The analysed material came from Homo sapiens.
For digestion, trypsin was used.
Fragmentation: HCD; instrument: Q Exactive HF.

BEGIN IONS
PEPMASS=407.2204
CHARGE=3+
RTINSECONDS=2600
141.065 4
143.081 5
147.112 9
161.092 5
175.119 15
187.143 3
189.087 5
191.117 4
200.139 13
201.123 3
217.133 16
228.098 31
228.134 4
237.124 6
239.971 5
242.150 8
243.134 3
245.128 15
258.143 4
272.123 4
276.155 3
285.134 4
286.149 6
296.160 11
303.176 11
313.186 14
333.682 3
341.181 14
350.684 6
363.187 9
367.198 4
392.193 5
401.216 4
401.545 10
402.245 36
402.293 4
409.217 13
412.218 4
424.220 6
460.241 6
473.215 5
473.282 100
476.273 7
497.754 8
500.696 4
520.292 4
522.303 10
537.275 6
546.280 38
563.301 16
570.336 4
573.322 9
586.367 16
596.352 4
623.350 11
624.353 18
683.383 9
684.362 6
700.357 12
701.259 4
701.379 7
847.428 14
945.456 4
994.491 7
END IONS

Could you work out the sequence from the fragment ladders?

The precursor appears at m/z 407.2204 with charge 3+; its neutral mass is 1218.639 Da.

Start at 19.018 (water plus a proton) and follow the y series from the C-terminus:
y1 147.112: +128.094 = K
y2 276.155: +129.043 = E
y3 363.187: +87.032 = S
y4 476.273: +113.086 = L/I
y5 563.301: +87.028 = S
y6 700.357: +137.056 = H
y7 847.428: +147.071 = F
y8 994.491: +147.063 = F
Between the last y ion and the whole peptide (MH+): 225.16 = a gap that may be K + P (this step gives no order)

Together the steps give [225.16]FFHSLSEK, with each open stretch written as its mass. L = Leu or Ile.

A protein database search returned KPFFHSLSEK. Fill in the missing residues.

KP weighs 225.148, for the gap of 225.16.
The whole peptide comes to 1218.640 Da, against 1218.639 measured.

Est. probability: 99%
Peak assignments: 147.112 = y1; 258.143 = y2-18; 276.155 = y2; 350.684 = y6(2+); 363.187 = y3; 401.216 = precursor-18(3+); 401.545 = precursor-17(3+); 424.220 = y7(2+); 476.273 = y4; 497.754 = y8(2+); 520.292 = b4; 537.275 = b9(2+); 546.280 = y9(2+); 563.301 = y5; 700.357 = y6; 847.428 = y7; 994.491 = y8